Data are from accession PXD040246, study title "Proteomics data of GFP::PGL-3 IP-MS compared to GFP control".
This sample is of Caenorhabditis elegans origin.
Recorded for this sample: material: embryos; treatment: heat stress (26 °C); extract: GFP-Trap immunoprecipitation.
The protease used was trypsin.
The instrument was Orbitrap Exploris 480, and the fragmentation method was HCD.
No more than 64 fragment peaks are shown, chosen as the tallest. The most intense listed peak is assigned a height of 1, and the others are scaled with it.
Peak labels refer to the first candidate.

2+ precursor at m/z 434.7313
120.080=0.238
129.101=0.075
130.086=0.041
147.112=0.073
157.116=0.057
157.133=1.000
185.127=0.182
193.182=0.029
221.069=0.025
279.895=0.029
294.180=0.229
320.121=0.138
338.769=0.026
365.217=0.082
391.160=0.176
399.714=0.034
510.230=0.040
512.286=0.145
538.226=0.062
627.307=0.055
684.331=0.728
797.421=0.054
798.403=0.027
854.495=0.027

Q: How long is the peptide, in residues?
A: Peptide length = 8 residues.

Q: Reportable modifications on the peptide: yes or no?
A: Modifications to report: none.

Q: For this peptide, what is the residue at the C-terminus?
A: Lysine (K).

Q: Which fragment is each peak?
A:
120.080  imm. F
129.101  y(1)-H2O
130.086  y(1)-NH3
147.112  y(1)
157.133  a(2)
185.127  b(2)
294.180  y(2)
320.121  int. GDF
365.217  y(3)
391.160  int. GDFA
512.286  y(4)
627.307  y(5)
684.331  y(6)
797.421  y(7)

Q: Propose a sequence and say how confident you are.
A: ALGDFAFK
Certainty: confident

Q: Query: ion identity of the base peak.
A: m/z 157.133 is assigned as a(2), that is, the first 2 residues (AL), charge 1+, minus CO.

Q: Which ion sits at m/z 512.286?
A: Ion y(4) is the peak at m/z 512.286: the last 4 residues (FAFK), charge 1+.

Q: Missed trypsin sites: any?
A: None were missed.